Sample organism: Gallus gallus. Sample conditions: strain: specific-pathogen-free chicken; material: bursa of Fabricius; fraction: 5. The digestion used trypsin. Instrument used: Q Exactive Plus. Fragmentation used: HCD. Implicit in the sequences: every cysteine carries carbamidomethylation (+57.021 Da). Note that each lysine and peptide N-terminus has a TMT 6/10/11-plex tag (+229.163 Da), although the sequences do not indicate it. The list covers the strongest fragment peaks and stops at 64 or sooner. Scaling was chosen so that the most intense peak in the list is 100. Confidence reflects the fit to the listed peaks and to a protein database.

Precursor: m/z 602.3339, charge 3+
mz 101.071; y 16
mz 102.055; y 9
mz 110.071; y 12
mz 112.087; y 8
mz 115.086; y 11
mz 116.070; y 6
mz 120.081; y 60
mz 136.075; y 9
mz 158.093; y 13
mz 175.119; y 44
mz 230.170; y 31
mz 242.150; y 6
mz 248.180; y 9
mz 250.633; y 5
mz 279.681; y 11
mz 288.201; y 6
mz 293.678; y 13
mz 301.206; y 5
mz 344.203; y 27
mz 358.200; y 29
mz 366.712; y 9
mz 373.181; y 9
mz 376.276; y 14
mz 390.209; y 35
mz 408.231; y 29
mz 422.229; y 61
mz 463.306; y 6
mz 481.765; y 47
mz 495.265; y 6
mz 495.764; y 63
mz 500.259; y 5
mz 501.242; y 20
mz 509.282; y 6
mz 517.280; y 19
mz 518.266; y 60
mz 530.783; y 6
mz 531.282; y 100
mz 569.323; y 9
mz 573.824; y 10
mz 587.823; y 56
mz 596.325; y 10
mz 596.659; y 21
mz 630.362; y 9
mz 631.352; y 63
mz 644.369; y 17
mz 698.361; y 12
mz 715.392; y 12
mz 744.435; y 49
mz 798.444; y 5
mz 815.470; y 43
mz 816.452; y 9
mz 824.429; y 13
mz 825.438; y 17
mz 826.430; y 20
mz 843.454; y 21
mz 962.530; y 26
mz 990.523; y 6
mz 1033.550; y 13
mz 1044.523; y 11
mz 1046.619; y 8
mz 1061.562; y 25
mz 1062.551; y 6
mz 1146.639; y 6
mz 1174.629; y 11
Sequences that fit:
1. RAEEQFALLQGSAR: confident
Molecular formula: C75[13C]4H130N23[15N]O24 | Bond coverage: 9 of 13 | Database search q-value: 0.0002 | Neutral mass: 1803.980 Da
Identified fragments: 101.071 (imm. Q), 102.055 (imm. E), 112.087 (imm. R-17), 120.081 (imm. F), 158.093 (y1-17), 175.119 (y1), 230.170 (intact tag), 242.150 (LQ internal), 250.633 (y5-18^2), 293.678 (b3^2), 358.200 (b4^2), 373.181 (y4-17), 390.209 (y4), 422.229 (b5^2), 495.764 (b6^2), 500.259 (y5-18), 501.242 (y5-17), 518.266 (y5), 531.282 (b7^2), 569.323 (b3-17), 587.823 (b8^2), 596.325 (precursor-18^3), 596.659 (precursor-17^3), 631.352 (y6), 644.369 (b9^2), 698.361 (b4-17), 715.392 (b4), 744.435 (y7), 798.444 (y8-17), 815.470 (y8), 825.438 (b5-18), 826.430 (b5-17), 843.454 (b5), 962.530 (y9), 990.523 (b6), 1044.523 (b7-17), 1061.562 (b7), 1146.639 (a8), 1174.629 (b8)